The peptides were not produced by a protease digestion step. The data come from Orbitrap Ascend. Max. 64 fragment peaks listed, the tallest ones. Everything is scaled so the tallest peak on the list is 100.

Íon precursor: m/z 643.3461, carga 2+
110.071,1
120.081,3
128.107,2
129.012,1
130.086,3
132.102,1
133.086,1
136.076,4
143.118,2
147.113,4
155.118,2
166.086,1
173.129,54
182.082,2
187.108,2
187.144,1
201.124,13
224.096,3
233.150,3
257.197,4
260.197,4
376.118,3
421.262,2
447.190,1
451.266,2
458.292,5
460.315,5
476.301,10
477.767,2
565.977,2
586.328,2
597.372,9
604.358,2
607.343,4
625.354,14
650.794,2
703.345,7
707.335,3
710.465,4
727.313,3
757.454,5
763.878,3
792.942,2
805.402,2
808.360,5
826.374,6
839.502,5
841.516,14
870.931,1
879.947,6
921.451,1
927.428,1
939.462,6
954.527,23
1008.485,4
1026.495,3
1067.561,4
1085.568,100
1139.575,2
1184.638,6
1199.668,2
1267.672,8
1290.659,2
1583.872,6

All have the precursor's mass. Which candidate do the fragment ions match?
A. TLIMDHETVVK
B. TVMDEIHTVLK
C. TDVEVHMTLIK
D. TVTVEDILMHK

The peptide is TVMDEIHTVLK (B).

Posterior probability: 99%
Annotation:
- y9, 1085.57
- a2, 173.13
- y8, 954.53
- b2, 201.12
- y5, 597.37
- y10, 1184.64
- b7, 826.37
- y7, 839.50
- b7-H2O, 808.36
- y4, 460.32
- y9-H2O, 1067.56
- y2, 260.20
- b9-H2O, 1008.49
- y1, 147.11
- int(MDE), 376.12
- b9, 1026.50
- y1-NH3, 130.09
- b10, 1139.58
- int(IHTV), 451.27
- y8(2+), 477.77
- immonium H, 110.07
- b8, 927.43
- b4, 447.19